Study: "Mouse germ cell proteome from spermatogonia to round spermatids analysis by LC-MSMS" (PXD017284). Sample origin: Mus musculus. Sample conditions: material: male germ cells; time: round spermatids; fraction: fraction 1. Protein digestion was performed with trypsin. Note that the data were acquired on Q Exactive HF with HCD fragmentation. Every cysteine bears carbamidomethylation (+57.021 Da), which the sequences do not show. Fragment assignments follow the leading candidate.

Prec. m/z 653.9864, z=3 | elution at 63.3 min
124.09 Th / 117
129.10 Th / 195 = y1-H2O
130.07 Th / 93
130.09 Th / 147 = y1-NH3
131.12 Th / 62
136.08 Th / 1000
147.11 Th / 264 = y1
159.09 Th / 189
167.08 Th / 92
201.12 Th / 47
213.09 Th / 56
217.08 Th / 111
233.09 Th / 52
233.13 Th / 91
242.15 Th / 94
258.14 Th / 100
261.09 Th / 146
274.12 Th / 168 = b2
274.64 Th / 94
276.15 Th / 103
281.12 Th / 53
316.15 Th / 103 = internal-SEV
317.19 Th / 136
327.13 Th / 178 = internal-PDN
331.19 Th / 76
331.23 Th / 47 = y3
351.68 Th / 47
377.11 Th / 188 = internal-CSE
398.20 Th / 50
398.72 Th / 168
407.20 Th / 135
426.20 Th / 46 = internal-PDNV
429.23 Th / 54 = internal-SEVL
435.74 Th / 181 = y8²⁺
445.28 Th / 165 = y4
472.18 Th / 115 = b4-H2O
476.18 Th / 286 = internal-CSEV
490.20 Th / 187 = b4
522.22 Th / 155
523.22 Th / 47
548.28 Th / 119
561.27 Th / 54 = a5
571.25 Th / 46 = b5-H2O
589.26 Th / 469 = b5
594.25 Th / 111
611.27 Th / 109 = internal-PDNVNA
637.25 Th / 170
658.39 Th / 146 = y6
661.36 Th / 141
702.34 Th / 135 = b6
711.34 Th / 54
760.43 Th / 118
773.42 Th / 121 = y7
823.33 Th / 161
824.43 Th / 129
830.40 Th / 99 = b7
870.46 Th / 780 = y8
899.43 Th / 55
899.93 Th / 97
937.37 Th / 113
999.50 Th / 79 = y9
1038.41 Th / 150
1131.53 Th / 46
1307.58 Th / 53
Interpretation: ICSEVLQMEPDNVNALK
Match confidence: firm
Modified residues: only the fixed ones
Formula: C82H138N22O29S2
Observed mass: 1958.937 Da
Probable co-eluting peptide: YPIEHGIITNWDDMEK/3 at m/z 654.31, with 276.15 [y2], 407.20 [y3], 522.22 [y4], 637.25 [y5], 823.33 [y6], 937.37 [y7], 1038.41 [y8]